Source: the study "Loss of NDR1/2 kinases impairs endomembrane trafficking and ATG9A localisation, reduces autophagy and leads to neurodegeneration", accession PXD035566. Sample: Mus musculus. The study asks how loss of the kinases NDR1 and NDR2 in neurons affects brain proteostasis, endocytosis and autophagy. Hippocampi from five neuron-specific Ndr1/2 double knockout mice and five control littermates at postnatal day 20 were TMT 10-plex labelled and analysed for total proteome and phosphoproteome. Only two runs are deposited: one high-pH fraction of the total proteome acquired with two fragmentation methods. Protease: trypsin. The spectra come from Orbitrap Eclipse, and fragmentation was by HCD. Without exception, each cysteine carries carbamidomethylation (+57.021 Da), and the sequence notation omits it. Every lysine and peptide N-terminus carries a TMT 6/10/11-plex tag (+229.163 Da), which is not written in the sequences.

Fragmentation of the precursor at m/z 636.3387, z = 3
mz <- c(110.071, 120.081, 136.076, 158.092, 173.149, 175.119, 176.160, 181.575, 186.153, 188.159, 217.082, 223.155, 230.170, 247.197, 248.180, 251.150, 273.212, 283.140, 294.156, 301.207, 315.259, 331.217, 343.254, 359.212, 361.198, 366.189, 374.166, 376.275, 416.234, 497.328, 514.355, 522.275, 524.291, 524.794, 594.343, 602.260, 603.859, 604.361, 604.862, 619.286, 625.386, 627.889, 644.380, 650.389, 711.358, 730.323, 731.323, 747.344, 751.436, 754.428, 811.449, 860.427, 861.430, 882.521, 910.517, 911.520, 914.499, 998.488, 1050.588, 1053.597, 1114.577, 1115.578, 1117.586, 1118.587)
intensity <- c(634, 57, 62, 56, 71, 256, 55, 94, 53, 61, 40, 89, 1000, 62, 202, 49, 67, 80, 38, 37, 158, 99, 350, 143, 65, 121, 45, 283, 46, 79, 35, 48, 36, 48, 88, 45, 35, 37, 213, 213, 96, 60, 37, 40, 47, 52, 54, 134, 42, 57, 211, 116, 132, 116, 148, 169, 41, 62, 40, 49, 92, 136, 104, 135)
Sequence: LPGQEGVHIQPMSER
Match probability: 0.99
Modified residues: only the fixed ones
Molecular formula: C79[13C]4H136N23[15N]O25S
Calculated monoisotopic mass: 1905.9934 Da
Precursor error: +0.5 ppm
Matched intensity: 55%
Cleavages seen: 10 of 14
Taxon: Mus musculus
Order not shown by the fragments: P2-G3, P11-E14
Fragment matches: 110.07: imm(H), 158.09: y1-NH3, 175.12: y1, 230.17: whole tag, 283.14: internal-PGQ, 294.16: internal-GVH, 315.26: a1, 343.25: b1, 374.17: y3-NH3, 497.33: b3, 524.29: b8++, 602.26: y5-NH3, 619.29: y5, 625.39: b4, 730.32: y6-NH3, 747.34: y6, 754.43: b5, 811.45: b6, 860.43: y7, 882.52: a7, 910.52: b7, 911.52: b7 iso1